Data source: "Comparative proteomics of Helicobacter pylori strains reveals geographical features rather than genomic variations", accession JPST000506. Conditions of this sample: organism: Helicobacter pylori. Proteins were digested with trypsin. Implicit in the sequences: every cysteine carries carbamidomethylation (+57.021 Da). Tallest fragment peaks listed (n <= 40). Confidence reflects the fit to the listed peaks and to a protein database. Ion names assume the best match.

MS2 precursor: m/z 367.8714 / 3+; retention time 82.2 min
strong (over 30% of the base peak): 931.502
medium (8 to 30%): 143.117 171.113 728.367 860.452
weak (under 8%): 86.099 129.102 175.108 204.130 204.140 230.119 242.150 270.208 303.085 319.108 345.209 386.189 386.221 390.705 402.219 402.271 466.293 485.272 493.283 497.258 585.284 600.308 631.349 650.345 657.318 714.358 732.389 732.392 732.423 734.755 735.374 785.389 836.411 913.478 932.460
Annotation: {"86.099": "imm. L/I", "129.102": "y1-H2O", "143.117": "a2", "171.113": "b2", "204.130": "y2", "242.150": "b3", "402.219": "y8(2+)", "631.349": "y6", "732.392": "y7", "860.452": "y9", "913.478": "y10-H2O", "931.502": "y10"}
Best candidate: GIAGATVRGDGK
Probability correct: 90%
Explained intensity: 64%
Backbone bonds with an ion: 6 of 11
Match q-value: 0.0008
Protein: Sensor histidine kinase CheAY (cheAY, O25153)
Position in protein: 626-637
Species: Helicobacter pylori
Precursor neutral mass: 1100.592 Da